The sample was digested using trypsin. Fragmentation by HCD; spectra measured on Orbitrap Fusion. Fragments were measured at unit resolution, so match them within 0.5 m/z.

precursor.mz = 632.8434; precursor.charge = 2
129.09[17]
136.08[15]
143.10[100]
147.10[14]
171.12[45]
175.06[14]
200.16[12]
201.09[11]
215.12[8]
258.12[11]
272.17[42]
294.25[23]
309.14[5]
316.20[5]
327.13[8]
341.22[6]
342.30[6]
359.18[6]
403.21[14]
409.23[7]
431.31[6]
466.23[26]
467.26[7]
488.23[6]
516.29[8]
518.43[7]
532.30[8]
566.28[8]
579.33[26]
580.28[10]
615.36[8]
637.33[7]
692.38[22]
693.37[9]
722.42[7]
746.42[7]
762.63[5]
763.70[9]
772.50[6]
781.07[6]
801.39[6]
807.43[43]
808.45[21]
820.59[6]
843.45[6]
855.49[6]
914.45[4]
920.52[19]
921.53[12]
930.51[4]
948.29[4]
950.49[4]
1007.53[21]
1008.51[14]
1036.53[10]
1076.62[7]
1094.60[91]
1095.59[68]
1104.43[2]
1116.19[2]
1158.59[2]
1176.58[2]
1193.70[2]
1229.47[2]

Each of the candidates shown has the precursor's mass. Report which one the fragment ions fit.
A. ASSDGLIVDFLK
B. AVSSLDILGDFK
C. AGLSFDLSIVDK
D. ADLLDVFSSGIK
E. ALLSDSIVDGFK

AVSSLDILGDFK, choice B.

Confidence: firm, 99%
Peaks accounted for:
| m/z | ion |
|---|---|
| 147.10 | y1 |
| 294.25 | y2 |
| 409.23 | y3 |
| 466.23 | y4 |
| 579.33 | y5 |
| 692.38 | y6 |
| 807.43 | y7 |
| 920.52 | y8 |
| 1007.53 | y9 |
| 1094.60 | y10 |
| 1193.70 | y11 |
| 171.12 | b2 |
| 258.12 | b3 |
| 129.09 | y1-H2O |
| 1076.62 | y10-H2O |
| 1176.58 | y11-NH3 |
| 327.13 | b4-H2O |
| 143.10 | a2 |
| 467.26 | y4 M+1 |
| 580.28 | y5 M+1 |
| 693.37 | y6 M+1 |
| 808.45 | y7 M+1 |
| 921.53 | y8 M+1 |
| 1008.51 | y9 M+1 |
| 1095.59 | y10 M+1 |